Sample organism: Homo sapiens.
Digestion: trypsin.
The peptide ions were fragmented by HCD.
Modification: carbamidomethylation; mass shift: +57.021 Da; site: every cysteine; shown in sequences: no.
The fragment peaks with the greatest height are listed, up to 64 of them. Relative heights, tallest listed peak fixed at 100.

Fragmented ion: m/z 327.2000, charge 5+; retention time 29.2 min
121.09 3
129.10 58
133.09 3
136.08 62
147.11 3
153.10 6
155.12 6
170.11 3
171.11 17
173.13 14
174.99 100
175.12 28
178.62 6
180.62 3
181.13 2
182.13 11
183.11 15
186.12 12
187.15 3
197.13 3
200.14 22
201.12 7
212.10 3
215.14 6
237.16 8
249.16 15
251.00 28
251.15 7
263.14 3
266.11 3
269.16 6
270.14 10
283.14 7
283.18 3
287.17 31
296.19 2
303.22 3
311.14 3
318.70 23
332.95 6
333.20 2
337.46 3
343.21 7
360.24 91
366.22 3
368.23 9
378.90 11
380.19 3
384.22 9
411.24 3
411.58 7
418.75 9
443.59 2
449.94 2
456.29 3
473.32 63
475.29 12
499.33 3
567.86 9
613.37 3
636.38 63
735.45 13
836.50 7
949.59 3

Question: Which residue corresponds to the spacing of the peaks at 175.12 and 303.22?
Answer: The gap comes to 128.10. The residue that fits is lysine (K), residue mass 128.09.

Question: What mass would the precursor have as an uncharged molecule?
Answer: The calculation (m/z − 1.00728) × 5 returns 1630.964 Da.

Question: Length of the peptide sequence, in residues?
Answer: It has 15 residues.

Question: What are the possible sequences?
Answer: KASPNGKLTVYLGKR (very high)

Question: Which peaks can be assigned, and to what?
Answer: immonium Y = 136.08, internal LG = 171.11, internal TV-CO = 173.13, y1 = 175.12, y3++ = 180.62, b2-H2O = 182.13, b2-NH3 = 183.11, internal GK = 186.12, internal LT-CO = 187.15, internal LT-H2O = 197.13, b2 = 200.14, internal TV = 201.12, internal PN = 212.10, internal LT = 215.14, y4++ = 237.16, internal VY = 263.14, b3-H2O = 269.16, b3-NH3 = 270.14, b3 = 287.17, y2 = 303.22, y5++ = 318.70, y3-NH3 = 343.21, y3 = 360.24, b4-H2O = 366.22, y6++ = 368.23, y10+++ = 378.90, b4 = 384.22, y7++ = 418.75, y4-NH3 = 456.29, y4 = 473.32, y8++ = 475.29, y10++ = 567.86, y5 = 636.38, y6 = 735.45, y7 = 836.50, y8 = 949.59

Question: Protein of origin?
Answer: Beta-arrestin-1 (ARRB1, P49407), residues 11 to 25.

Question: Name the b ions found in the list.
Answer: b2, b3 and b4.